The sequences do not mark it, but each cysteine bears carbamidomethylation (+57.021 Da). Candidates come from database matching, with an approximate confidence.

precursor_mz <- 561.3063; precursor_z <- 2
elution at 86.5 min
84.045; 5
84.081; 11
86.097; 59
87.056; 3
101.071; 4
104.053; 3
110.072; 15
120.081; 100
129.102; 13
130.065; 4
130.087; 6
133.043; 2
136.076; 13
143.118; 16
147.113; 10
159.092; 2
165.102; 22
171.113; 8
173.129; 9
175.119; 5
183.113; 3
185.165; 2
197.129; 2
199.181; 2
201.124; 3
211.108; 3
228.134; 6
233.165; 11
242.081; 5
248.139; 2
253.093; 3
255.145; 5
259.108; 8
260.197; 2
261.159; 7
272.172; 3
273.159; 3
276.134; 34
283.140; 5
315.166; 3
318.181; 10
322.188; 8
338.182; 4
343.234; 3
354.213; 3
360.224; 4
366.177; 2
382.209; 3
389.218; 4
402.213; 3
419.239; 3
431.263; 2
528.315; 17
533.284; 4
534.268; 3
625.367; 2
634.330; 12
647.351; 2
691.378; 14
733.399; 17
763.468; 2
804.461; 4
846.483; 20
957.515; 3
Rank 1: FQIVTNFPR (confidence 0.99)
Chemical formula: C53H80N14O13 | Calculated mass: 1120.6029 Da | Explained intensity: 54% | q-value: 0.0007 | Protein match: FAS-associated factor 2 (faf2, A0A8C4HVV3) | Position in protein: 401-409 | Species: Dicentrarchus labrax | Neutral mass: 1120.598 Da
Ions assigned:
84.045; 5 imm(Q-NH3)
84.081; 11 ?
86.097; 59 imm(L/I)
87.056; 3 imm(N)
101.071; 4 imm(Q)
104.053; 3 ?
110.072; 15 ?
120.081; 100 imm(F)
129.102; 13 ?
130.065; 4 ?
130.087; 6 ?
133.043; 2 ?
136.076; 13 ?
143.118; 16 ?
147.113; 10 ?
159.092; 2 ?
165.102; 22 ?
171.113; 8 ?
173.129; 9 int VT-CO
175.119; 5 y1
183.113; 3 int VT-H2O
185.165; 2 ?
197.129; 2 ?
199.181; 2 ?
201.124; 3 int VT
211.108; 3 ?
228.134; 6 ?
233.165; 11 ?
242.081; 5 ?
248.139; 2 a2
253.093; 3 ?
255.145; 5 y2-NH3
259.108; 8 b2-NH3
260.197; 2 ?
261.159; 7 ?
272.172; 3 y2
273.159; 3 ?
276.134; 34 b2
283.140; 5 ?
315.166; 3 ?
318.181; 10 ?
322.188; 8 ?
338.182; 4 ?
343.234; 3 ?
354.213; 3 ?
360.224; 4 ?
366.177; 2 ?
382.209; 3 ?
389.218; 4 b3
402.213; 3 y3-NH3
419.239; 3 y3
431.263; 2 ?
528.315; 17 ?
533.284; 4 y4
534.268; 3 ?
625.367; 2 ?
634.330; 12 y5
647.351; 2 ?
691.378; 14 ?
733.399; 17 y6
763.468; 2 ?
804.461; 4 ?
846.483; 20 y7
957.515; 3 y8-NH3
Further peaks fit a co-eluting peptide: LNSLMSLVNK, charge 2, m/z 559.82; its peaks: y1 147.113, b2 228.134, b3 315.166, y3 360.224, y6 691.378, y7 804.461

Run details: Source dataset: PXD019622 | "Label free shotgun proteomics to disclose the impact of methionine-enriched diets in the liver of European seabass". The analysed material came from Dicentrarchus labrax. The peptides result from digestion with trypsin. Measurements were performed with Q Exactive as the instrument.